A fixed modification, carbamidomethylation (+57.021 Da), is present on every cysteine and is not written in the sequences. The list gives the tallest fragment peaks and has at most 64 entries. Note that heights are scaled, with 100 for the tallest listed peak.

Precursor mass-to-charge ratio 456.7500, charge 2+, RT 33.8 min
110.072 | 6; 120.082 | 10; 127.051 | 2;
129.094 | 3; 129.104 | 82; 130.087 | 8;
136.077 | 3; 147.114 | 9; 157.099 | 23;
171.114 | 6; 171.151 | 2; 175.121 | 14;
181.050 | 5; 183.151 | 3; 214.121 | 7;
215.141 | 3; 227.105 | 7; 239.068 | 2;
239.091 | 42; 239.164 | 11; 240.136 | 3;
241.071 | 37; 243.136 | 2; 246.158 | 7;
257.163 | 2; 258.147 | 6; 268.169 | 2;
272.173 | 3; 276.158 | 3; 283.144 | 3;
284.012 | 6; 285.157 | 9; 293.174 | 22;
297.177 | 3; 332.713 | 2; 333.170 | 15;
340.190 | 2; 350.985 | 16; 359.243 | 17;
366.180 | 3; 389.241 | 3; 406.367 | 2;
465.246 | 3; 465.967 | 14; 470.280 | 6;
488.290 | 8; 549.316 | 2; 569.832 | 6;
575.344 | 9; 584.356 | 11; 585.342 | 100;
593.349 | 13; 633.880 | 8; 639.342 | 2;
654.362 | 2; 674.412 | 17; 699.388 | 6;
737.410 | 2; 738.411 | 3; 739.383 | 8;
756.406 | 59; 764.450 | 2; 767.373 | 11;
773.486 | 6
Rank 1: [+43.0058]-LGNPEIAR
Assignment confidence: 90%
Modified residues: carbamylation on the N-terminus
Elemental formula: C38H65N13O13
Calculated mass: 911.4825 Da
Intensity explained: 52%
From protein: Cyclin-dependent kinase 4 inhibitor C (CDKN2C, P42773)
Protein's organism: Homo sapiens
Residues the ladder does not order: none
Marked peaks: 129.104 a1, 157.099 b1, 175.121 y1, 214.121 b2, 215.141 internal EI-CO, 227.105 internal PE, 243.136 internal EI, 246.158 y2, 293.174 y5++, 340.190 internal PEI, 359.243 y3, 470.280 y4-H2O, 488.290 y4, 585.342 y5, 699.388 y6, 739.383 y7-NH3, 756.406 y7

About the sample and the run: Origin (species): Homo sapiens. Digestion of the proteins employed trypsin. Which fragmentation method? HCD.